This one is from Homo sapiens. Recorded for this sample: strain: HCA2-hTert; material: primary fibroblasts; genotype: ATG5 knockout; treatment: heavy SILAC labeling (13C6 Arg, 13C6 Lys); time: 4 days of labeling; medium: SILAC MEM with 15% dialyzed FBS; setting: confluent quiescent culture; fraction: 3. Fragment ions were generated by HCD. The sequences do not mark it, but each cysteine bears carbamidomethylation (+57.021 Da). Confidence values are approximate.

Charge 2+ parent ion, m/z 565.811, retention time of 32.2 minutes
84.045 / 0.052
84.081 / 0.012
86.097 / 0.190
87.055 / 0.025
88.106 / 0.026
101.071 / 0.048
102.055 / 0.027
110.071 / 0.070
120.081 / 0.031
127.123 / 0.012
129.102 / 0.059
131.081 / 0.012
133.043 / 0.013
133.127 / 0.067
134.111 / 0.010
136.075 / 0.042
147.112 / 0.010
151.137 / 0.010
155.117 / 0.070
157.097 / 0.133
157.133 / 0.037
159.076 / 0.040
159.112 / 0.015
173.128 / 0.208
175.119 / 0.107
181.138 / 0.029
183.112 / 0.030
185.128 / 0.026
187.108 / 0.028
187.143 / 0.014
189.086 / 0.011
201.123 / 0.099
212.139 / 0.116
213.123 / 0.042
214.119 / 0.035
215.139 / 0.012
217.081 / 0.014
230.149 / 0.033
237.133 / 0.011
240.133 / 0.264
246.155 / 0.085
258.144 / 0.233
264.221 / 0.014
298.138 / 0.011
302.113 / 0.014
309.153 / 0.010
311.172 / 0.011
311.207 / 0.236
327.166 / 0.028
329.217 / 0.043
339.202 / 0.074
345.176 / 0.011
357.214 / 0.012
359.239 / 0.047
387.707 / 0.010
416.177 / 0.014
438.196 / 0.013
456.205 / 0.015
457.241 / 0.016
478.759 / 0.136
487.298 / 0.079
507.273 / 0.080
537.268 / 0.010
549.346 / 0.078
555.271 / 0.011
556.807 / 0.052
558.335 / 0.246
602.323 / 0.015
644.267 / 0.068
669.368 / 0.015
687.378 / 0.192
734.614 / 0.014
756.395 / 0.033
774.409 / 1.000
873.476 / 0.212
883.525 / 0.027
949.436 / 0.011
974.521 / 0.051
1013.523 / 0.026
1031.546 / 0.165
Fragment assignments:
  774.409 y7
  240.133 b3-H2O
  558.335 y5
  258.144 b3
  873.476 y8
  173.128 int TV-CO
  687.378 y6
  86.097 imm. L/I
  1031.546 y10
  478.759 y9-H2O++
  157.097 b2
  175.119 y1
  201.123 int TV
  246.155 y2
  507.273 y10-H2O++
  487.298 y4
  339.202 b4-H2O
  129.102 a2
  556.807 precursor-H2O++
  84.045 imm. E-H2O
  974.521 y9
  101.071 imm. Q
  359.239 y3
  329.217 a4
  159.076 int GT
  157.133 int LA-CO
  756.395 y7-H2O
  230.149 a3
  183.112 int TV-H2O
  187.108 int VS
  102.055 imm. E
  185.128 int LA
  159.112 int VS-CO
  669.368 y6-H2O
  416.177 int SEAQ
  217.081 int SE
  357.214 b4
  131.081 int GT-CO
  555.271 b6-H2O
  189.086 int SE-CO
  345.176 int GTVS
  387.707 y7++
Best candidate: VGTVSEAQLAR (0.99)
Modified residues: none | Chemical formula: C47H83N15O17 | Intensity explained: 77% | Protein match: Myoferlin (MYOF, Q9NZM1) | Location: 170-180 | Order not fixed by the main ion series: none